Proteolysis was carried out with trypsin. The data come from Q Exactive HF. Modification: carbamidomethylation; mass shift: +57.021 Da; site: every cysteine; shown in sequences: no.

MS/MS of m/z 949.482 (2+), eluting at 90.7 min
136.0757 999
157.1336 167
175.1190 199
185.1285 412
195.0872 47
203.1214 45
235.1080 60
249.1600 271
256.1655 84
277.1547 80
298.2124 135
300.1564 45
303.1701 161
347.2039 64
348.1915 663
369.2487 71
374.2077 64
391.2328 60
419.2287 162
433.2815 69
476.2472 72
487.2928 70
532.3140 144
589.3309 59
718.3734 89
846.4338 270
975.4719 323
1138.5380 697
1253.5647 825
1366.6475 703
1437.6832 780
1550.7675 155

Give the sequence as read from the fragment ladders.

Precursor m/z 949.482, charge 2+, neutral mass 1896.949 Da.

The y series goes from the C-terminus, and its starting value is water plus a proton (19.018):
y1 175.1190: +156.1012 = R
y3 347.2039: +172.0849 = a mass that would fit A + T
y4 476.2472: +129.0433 = E
y5 589.3309: +113.0837 = L/I
y6 718.3734: +129.0425 = E
y7 846.4338: +128.0604 = Q
y8 975.4719: +129.0381 = E
y9 1138.5380: +163.0661 = Y
y10 1253.5647: +115.0267 = D
y11 1366.6475: +113.0828 = L/I
y12 1437.6832: +71.0357 = A
y13 1550.7675: +113.0843 = L/I
Mass difference, last y ion to MH+: 347.19 = an open gap

b-ion series, N-terminus onward, starting at 1.007 (a proton):
b2 185.1285: +184.1212 = a mass that would fit A + L/I
b3 348.1915: +163.0630 = Y
b5 532.3140: +184.1225 = a mass that would fit A + L/I

Reading, N- to C-terminus: <184.1212>YLALDYEQELE<172.0849>R (unresolved stretches are given as masses). Leu and Ile weigh the same, so both are written L.

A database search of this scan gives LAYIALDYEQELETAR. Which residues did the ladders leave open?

The gap of 184.1212 is LA, calculated 184.121.
The gap of 172.0849 is TA, calculated 172.085.
Whole peptide: calculated 1896.947 Da, measured 1896.949.

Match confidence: 99%
Annotated peaks:
mz,ion
136.0757,imm Y
1253.5647,y10
1437.6832,y12
1366.6475,y11
1138.5380,y9
348.1915,b3
185.1285,b2
975.4719,y8
249.1600,internal-YI-CO
846.4338,y7
175.1190,y1
157.1336,a2
419.2287,internal-AYIA
1550.7675,y13
532.3140,b5
298.2124,internal-IAL
718.3734,y6
277.1547,internal-YI
476.2472,y4
347.2039,y3
235.1080,internal-AY
589.3309,y5
300.1564,internal-ALD